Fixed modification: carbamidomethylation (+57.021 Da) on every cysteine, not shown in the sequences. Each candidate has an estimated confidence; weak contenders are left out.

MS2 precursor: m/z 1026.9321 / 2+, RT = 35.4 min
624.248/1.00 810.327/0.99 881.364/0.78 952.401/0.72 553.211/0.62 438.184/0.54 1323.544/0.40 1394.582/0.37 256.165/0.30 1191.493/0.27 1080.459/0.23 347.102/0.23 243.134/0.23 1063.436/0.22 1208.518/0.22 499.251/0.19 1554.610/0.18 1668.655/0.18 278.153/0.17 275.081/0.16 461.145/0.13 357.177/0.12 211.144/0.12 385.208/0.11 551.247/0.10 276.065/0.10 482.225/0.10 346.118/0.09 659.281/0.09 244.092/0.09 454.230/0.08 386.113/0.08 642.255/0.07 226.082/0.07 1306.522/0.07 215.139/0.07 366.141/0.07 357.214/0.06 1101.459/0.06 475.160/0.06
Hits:
#1 AALENCADQQAAWADCMK (confidence 0.99)
Elemental formula: C83H129N25O30S3 | Cleavages seen: 14 of 17 | Species: Chaetomium thermophilum | Residues whose order the peaks leave open: A1-L3, M17-K18
Peak assignments:
624.248,y5
810.327,y6
881.364,y7
952.401,y8
553.211,y4
438.184,y3
1323.544,y11
1394.582,y12
256.165,b3
1191.493,y10-NH3
1080.459,y9
347.102,CAD internal
243.134,LE internal
1063.436,y9-NH3
1208.518,y10
499.251,b5
1554.610,y13
1668.655,y14
278.153,y2
275.081,NC internal
461.145,NCAD internal
357.177,LEN internal
385.208,b4
276.065,DC internal
482.225,b5-NH3
346.118,NCA internal
659.281,b6
244.092,EN internal
642.255,b6-NH3
226.082,EN-H2O internal
1306.522,y11-NH3
215.139,LE-CO internal
357.214,a4
1101.459,b10
475.160,ENCA internal

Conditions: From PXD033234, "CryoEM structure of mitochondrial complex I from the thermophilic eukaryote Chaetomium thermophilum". The sample was sourced from Thermochaetoides thermophila. Conditions of this sample: material: purified mitochondrial complex I. Proteins were proteolysed with trypsin. Recorded with HCD fragmentation (instrument: Orbitrap Fusion Lumos).